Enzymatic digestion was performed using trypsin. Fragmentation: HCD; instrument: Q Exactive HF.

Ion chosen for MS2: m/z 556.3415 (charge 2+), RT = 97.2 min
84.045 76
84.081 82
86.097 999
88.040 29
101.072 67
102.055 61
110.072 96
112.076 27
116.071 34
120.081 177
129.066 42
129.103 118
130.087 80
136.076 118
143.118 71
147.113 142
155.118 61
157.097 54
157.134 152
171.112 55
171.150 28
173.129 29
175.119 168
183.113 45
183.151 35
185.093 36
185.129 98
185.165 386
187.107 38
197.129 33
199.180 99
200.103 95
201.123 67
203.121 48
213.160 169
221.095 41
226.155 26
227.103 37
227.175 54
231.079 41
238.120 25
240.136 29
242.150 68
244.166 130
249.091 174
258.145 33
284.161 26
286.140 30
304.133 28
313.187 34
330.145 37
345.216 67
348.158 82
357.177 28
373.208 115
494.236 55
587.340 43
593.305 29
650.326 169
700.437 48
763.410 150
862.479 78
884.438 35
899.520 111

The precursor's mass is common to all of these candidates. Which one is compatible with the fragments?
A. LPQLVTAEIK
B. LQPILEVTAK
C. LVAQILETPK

LVAQILETPK (C). Looking at matched b and y ions, we get 1 for A, 2 for B and 6 for C.

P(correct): 99%
Explained peaks: 147.11 y1, 244.17 y2, 345.22 y3, 587.34 y5, 899.52 y8, 213.16 b2, 129.10 y1-H2O, 130.09 y1-NH3, 226.16 y2-H2O, 185.17 a2, 313.19 AQI internal, 84.05 immonium E-H2O, 84.08 immonium K-NH3, 86.10 immonium L/I, 101.07 immonium Q, 102.06 immonium E